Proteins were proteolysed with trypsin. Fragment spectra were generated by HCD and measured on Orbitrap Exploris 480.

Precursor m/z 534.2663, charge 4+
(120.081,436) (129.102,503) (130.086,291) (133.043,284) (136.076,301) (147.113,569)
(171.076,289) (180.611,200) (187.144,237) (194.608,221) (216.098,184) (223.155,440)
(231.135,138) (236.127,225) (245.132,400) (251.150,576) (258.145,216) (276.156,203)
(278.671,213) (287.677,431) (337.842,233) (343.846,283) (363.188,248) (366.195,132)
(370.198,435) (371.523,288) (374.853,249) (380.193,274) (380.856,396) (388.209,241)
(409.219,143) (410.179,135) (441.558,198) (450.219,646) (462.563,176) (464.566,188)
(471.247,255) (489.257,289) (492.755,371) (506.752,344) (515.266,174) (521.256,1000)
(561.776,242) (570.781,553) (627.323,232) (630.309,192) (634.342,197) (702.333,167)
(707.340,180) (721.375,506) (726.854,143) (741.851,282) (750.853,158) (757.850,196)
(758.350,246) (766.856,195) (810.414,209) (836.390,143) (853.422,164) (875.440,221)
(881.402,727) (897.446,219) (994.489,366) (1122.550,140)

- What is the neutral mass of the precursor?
  Neutral mass = 4 × (m/z − 1.00728) = 2133.036 Da.

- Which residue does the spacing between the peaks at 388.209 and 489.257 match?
  The gap comes to 101.048. The residue that fits is threonine (T), residue mass 101.048.

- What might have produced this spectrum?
  1. HIHTLESGHQIC[Carbamidomethyl]SLASSEK - secure, 99%

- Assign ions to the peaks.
  y_1 (147.113), y_2 (276.156), y_3 (363.188), y_4 (450.219), y_5 (521.256), y_6 (634.342), y_7 (721.375), y_8 (881.402), y_9 (994.489), y_10 (1122.550), y_10++ (561.776), y_11++ (630.309), y_13++ (702.333), y_14++ (766.856), b_2 (251.150), b_3 (388.209), b_3++ (194.608), b_4 (489.257), b_4++ (245.132), b_6++ (366.195), b_8 (875.440), b_9++ (506.752), b_10++ (570.781), b_10+++ (380.856), b_11++ (627.323), b_12++ (707.340), b_13++ (750.853), y_1-H2O (129.102), y_1-NH3 (130.086), y_2-H2O (258.145), y_14-H2O++ (757.850), b_3-H2O (370.198), b_4-H2O (471.247), b_4-H2O++ (236.127), b_13-H2O++ (741.851), a_2 (223.155), internal SGHQ (410.179), immonium C(cam) (133.043), y_14-H2O++ iso1 (758.350)

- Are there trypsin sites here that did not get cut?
  The peptide contains none.

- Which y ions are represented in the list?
  y1, y2, y3, y4, y5, y6, y7, y8, y9, y10, y11, y13 and y14.

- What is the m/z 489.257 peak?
  The peak at m/z 489.257 is the ion b_4, which here means the first 4 residues (HIHT), charge 1+.